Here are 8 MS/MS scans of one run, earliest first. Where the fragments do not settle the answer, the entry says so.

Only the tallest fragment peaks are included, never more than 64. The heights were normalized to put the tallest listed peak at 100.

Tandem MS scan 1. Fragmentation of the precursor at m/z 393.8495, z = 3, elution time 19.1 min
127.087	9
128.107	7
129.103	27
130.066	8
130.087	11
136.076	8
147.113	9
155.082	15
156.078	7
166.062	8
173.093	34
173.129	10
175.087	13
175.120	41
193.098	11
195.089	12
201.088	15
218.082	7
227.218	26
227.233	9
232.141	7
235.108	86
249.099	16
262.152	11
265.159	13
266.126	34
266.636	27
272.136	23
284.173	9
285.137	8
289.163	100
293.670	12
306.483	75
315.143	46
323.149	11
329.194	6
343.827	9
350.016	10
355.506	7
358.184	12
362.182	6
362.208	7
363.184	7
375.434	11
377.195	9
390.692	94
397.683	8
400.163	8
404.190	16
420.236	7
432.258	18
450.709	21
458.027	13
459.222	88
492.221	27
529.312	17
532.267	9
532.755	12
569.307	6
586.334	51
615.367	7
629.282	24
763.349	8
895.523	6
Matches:
#1 DFHGYRN[+0.9840]NR - 98%
Modifications: deamidation on N7 | Protein match: Heterogeneous nuclear ribonucleoprotein L (hnrnpl, Q7ZW09) | Location: 423-431 | Neutral mass: 1178.527 Da
Annotated peaks: imm(Y) at 136.076; y1 at 175.120; a2 at 235.108; y2-NH3 at 272.136; y2 at 289.163; y7+++ at 306.483; y8+++ at 355.506; y5++ at 362.182; internal GYR at 377.195; y6++ at 390.692; b3 at 400.163; y3 at 404.190; y7-NH3++ at 450.709; y7++ at 459.222; internal GYRN[+0.9840] at 492.221; y8++ at 532.755; y6-NH3 at 763.349

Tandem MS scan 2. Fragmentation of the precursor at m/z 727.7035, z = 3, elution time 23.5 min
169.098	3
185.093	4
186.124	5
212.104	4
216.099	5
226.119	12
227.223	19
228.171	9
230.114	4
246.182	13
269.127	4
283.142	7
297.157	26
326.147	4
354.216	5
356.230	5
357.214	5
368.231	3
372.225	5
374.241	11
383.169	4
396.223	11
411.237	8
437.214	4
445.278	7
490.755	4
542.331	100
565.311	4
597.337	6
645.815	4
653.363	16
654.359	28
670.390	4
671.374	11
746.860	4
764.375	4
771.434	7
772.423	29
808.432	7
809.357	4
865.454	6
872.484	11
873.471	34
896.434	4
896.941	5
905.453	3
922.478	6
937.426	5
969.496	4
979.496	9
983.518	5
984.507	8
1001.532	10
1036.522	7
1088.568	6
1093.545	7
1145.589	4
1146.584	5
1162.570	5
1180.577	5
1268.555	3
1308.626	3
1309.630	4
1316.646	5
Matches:
#1 GSVKPAGGPGGGGGGSQTTQ[+0.9840]PAQVK - 85%
#2 GSVKPAGGPGGGGGGSQ[+0.9840]TTQPAQVK - 5%
Same sequence; the site is what is uncertain.
Modifications: deamidation on Q20 | Protein match: Probable ATP-dependent RNA helicase DDX6 (ddx6, A0AC58HUN9) | Location: 23-47 | Neutral mass: 2180.089 Da
Annotated peaks under the best match: internal PA at 169.098; internal GGP at 212.104; internal SQ at 216.099; b3-H2O at 226.119; y2-H2O at 228.171; internal QT at 230.114; y2 at 246.182; internal GGPG at 269.127; internal PAGG at 283.142; internal PAQ at 297.157; internal PGGGG at 326.147; b4-H2O at 354.216; y3-H2O at 356.230; y3-NH3 at 357.214; b4 at 372.225; y3 at 374.241; internal PGGGGG at 383.169; internal PAQV at 396.223; internal PAGGPG at 437.214; y4 at 445.278; y5 at 542.331; b7 at 597.337; b17-H2O++ at 645.815; b8 at 654.359; y6 at 671.374; b19-H2O++ at 746.860; y17++ at 764.375; y7 at 772.423; b10 at 808.432; b11 at 865.454; y8 at 873.471; y21-H2O++ at 896.434; y21-H2O++ 13C at 896.941; b12 at 922.478; y22++ at 969.496; b13 at 979.496; y9-H2O at 983.518; y9-NH3 at 984.507; y9 at 1001.532; b14 at 1036.522; y10 at 1088.568; b15 at 1093.545; y11 at 1145.589; y11 13C at 1146.584; b16-H2O at 1162.570; b16 at 1180.577; b17 at 1308.626; b17 13C at 1309.630; y14 at 1316.646

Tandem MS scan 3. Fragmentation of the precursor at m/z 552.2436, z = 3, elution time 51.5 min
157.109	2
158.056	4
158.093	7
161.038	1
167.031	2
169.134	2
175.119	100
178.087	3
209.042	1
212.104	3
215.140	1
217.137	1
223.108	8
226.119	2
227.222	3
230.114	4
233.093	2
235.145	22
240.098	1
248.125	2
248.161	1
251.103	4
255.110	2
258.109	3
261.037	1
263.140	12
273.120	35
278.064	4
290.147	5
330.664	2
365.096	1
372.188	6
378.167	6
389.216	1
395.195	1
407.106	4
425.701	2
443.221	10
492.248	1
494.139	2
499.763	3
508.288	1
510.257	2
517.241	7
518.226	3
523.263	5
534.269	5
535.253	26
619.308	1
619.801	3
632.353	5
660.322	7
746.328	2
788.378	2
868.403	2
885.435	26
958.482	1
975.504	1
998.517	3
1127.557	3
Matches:
#1 YSC[+45.9877]QELPQHGYQR - 90%
Neutral mass: 1653.709 Da
Annotated peaks: y1-H2O at 157.109; y1-NH3 at 158.093; y1 at 175.119; a2 at 223.108; internal PQ at 226.119; internal QE-CO at 230.114; b2-H2O at 233.093; internal QE-H2O at 240.098; b2 at 251.103; internal QE at 258.109; internal C[+45.9877]Q at 278.064; y5++ at 330.664; internal SC[+45.9877]Q at 365.096; internal C[+45.9877]QE at 407.106; y7++ at 443.221; internal SC[+45.9877]QE at 494.139; y8++ at 499.763; y4 at 523.263; y10-H2O++ at 619.308; y10-NH3++ at 619.801; y5 at 660.322; y12++ at 746.328; y6 at 788.378; y7-NH3 at 868.403; y7 at 885.435; y8 at 998.517; y9 at 1127.557

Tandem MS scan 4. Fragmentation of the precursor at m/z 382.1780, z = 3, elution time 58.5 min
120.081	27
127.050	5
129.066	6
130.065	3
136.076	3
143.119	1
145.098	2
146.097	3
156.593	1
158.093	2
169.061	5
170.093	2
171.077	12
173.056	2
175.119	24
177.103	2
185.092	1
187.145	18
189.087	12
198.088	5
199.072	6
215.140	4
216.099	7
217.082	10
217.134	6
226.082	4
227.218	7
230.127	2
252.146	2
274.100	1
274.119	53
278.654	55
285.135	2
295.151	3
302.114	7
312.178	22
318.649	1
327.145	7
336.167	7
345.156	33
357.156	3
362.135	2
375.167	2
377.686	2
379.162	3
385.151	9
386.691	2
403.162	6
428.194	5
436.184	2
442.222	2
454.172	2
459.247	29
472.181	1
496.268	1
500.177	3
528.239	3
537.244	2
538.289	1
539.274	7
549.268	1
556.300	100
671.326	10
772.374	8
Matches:
#1 AD[-18.0106]GFTDPFHR - 90%
Modifications: dehydration on D2 | Protein match: Far upstream element-binding protein 3 isoform X1 (fubp3, A0AC58JIU8) | Location: 21-30 | Neutral mass: 1143.512 Da
Annotated peaks: imm(F) at 120.081; y2++ at 156.593; y1-NH3 at 158.093; b2 at 169.061; y1 at 175.119; internal TD-CO at 189.087; a3 at 198.088; internal TD-H2O at 199.072; internal TD at 217.082; b3 at 226.082; y3++ at 230.127; y4++ at 278.654; internal FH at 285.135; y2-NH3 at 295.151; internal D[-18.0106]GF at 302.114; y2 at 312.178; y5++ at 336.167; y6-H2O++ at 377.686; y6++ at 386.691; internal D[-18.0106]GFT at 403.162; y3-NH3 at 442.222; y3 at 459.247; y9-H2O++ at 528.239; y9++ at 537.244; y4-H2O at 538.289; y4-NH3 at 539.274; y4 at 556.300; y5 at 671.326; y6 at 772.374

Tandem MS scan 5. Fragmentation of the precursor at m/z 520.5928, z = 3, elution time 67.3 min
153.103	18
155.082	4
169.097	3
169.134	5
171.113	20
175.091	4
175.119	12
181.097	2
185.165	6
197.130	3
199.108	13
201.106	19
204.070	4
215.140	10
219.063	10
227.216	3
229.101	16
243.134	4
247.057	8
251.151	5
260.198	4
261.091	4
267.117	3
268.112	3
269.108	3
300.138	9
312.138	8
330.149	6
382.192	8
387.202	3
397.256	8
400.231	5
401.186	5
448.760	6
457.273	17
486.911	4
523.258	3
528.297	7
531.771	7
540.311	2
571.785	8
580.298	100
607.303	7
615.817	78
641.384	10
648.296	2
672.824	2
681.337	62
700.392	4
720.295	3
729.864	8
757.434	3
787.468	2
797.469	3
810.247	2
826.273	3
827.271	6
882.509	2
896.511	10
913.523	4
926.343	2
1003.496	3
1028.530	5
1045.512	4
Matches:
#1 TPMAPC[+45.9877]PVFR[+14.0157]PQR - 40%
Neutral mass: 1558.757 Da
Annotated peaks: internal AP at 169.097; internal PV-CO at 169.134; a2 at 171.113; y1 at 175.119; b2-H2O at 181.097; internal PV at 197.130; b2 at 199.108; internal PM-CO at 201.106; internal PC[+45.9877]-CO at 219.063; internal PM at 229.101; internal PC[+45.9877] at 247.057; internal PMA at 300.138; b3-H2O at 312.138; b3 at 330.149; y3 at 400.231; b4 at 401.186; y7-NH3++ at 448.760; y7++ at 457.273; y12+++ at 486.911; y8-NH3++ at 523.258; y8++ at 531.771; y9-NH3++ at 571.785; y9++ at 580.298; y10-NH3++ at 607.303; y10++ at 615.817; y11-NH3++ at 672.824; y11++ at 681.337; y5-NH3 at 700.392; y12++ at 729.864; y7-NH3 at 896.511; y8-NH3 at 1045.512

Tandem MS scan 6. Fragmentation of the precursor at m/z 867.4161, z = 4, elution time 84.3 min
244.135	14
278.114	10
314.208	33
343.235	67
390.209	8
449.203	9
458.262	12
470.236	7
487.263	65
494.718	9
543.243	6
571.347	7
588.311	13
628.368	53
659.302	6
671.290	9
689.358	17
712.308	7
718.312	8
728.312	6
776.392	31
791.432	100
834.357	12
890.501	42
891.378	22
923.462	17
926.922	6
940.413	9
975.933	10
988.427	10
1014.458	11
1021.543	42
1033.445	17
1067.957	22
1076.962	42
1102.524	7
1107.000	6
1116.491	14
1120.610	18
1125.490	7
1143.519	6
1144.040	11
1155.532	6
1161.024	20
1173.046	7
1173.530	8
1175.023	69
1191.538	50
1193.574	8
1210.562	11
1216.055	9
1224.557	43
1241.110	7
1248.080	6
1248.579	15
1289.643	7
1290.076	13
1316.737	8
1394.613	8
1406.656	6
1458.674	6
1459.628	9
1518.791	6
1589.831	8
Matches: no reliable match
Neutral mass: 3465.635 Da

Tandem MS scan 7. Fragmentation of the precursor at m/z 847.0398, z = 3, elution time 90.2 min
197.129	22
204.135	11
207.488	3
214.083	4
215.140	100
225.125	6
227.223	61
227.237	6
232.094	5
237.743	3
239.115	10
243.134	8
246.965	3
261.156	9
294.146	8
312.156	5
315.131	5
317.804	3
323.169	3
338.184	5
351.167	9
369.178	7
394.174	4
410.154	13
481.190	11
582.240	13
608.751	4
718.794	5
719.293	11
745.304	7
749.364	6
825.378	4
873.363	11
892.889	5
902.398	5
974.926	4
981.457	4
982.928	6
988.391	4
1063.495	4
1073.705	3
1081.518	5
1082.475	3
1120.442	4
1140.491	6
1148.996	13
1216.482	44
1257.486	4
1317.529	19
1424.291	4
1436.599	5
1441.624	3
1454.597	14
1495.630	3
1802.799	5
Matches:
#1 EISGSTYFTVHTPMDQYTAC[+45.9877]GGK - 90%
Protein match: Zona pellucida glycoprotein d isoform X1 (zpd, A0A8M2BA45) | Location: 68-90 | Neutral mass: 2538.098 Da
Annotated peaks: y2 at 204.135; internal SGS-H2O at 214.083; a2 at 215.140; b2-H2O at 225.125; internal SGS at 232.094; internal HT at 239.115; b2 at 243.134; y3 at 261.156; b3-H2O at 312.156; internal TVH at 338.184; b4-H2O at 369.178; y4 at 410.154; y5 at 481.190; y6 at 582.240; y11++ at 608.751; y13-H2O++ at 718.794; y13-NH3++ at 719.293; y7 at 745.304; y8 at 873.363; y16-NH3++ at 892.889; y17++ at 982.928; y9 at 988.391; y21-NH3++ at 1140.491; y21++ at 1148.996; y11 at 1216.482; y12 at 1317.529; y13 at 1454.597

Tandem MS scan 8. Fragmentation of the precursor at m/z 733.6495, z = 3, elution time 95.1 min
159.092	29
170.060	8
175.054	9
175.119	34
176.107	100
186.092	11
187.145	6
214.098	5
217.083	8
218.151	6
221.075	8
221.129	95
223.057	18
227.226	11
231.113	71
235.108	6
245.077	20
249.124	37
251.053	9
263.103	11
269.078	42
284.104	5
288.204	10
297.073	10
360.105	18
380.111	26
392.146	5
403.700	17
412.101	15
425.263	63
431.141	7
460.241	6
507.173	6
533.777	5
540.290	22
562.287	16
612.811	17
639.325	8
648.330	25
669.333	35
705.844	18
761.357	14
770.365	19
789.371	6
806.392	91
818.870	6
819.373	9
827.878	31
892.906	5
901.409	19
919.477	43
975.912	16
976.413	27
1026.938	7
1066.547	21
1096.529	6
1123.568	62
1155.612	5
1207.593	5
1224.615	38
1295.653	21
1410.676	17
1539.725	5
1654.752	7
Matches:
#1 FTC[+45.9877]FDEDATGFIHEDHLR - 90%
Protein match: Uncharacterized protein isoform X1 (myl9a, A0AC58IJP4) | Location: 108-125 | Neutral mass: 2197.927 Da
Annotated peaks: y1 at 175.119; internal DE-CO at 217.083; a2 at 221.129; internal TC[+45.9877]-CO at 223.057; b2-H2O at 231.113; internal FD-CO at 235.108; internal DE at 245.077; b2 at 249.124; internal TC[+45.9877] at 251.053; internal FD at 263.103; internal C[+45.9877]F-CO at 269.078; y2 at 288.204; internal C[+45.9877]F at 297.073; internal DED at 360.105; b3-H2O at 380.111; internal FDE at 392.146; y6++ at 403.700; internal C[+45.9877]FD at 412.101; y3 at 425.263; internal DEDA at 431.141; y7++ at 460.241; internal FDED at 507.173; y8++ at 533.777; y4 at 540.290; y9++ at 562.287; y10++ at 612.811; y11-H2O++ at 639.325; y11++ at 648.330; y5 at 669.333; y12++ at 705.844; y13-H2O++ at 761.357; y13++ at 770.365; y6-NH3 at 789.371; y6 at 806.392; y14-H2O++ at 818.870; y14-NH3++ at 819.373; y14++ at 827.878; y15-NH3++ at 892.906; y15++ at 901.409; y7 at 919.477; y16++ at 975.912; y16++ 13C at 976.413; y8 at 1066.547; y9 at 1123.568; y10-NH3 at 1207.593; y10 at 1224.615; y11 at 1295.653; y12 at 1410.676; y13 at 1539.725; y14 at 1654.752

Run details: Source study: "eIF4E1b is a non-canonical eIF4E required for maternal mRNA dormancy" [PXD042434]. Sample from Danio rerio. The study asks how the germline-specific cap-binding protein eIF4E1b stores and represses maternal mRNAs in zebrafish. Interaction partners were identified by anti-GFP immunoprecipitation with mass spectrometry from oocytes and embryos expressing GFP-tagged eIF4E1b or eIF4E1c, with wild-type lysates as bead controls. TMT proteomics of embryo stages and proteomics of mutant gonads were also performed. Enzyme: trypsin. Fragmentation used: HCD.